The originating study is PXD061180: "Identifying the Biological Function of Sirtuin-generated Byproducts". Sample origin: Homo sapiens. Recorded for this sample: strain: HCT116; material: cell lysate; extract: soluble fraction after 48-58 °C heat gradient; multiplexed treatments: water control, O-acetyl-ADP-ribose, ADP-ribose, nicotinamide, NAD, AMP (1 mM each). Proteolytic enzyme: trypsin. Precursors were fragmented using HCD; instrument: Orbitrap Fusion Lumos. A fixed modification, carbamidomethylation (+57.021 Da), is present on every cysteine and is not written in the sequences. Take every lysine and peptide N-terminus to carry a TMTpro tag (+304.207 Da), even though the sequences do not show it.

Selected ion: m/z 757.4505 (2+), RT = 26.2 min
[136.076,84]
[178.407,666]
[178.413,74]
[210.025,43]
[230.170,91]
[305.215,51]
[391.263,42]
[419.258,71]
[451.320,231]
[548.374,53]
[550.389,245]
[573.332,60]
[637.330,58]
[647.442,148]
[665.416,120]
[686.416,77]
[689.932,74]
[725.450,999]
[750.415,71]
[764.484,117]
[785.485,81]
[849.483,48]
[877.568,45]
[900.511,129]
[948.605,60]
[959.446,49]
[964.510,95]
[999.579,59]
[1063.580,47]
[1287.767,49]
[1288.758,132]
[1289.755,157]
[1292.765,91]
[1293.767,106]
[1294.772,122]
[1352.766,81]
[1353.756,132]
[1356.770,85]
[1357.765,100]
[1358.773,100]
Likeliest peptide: NM[+15.9949]AIVDVK
Estimated confidence: very high, 99%
Modified residues: oxidation on M2 | Error: +2.2 ppm | Explained intensity: 53% | Bond coverage: 7 of 7 | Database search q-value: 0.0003 | Neutral mass: 1512.886 Da | Order taken from the database: none
Identified fragments: 305.215 tag ion | 391.263 a(1) | 419.258 b(1) | 451.320 y(1) | 550.389 y(2) | 573.332 b(3)-CH4SO | 637.330 b(3) | 665.416 y(3) | 686.416 b(4)-CH4SO | 725.450 precursor-CH4SO++ | 750.415 b(4) | 764.484 y(4) | 785.485 b(5)-CH4SO | 849.483 b(5) | 877.568 y(5) | 900.511 b(6)-CH4SO | 948.605 y(6) | 964.510 b(6) | 999.579 b(7)-CH4SO | 1063.580 b(7)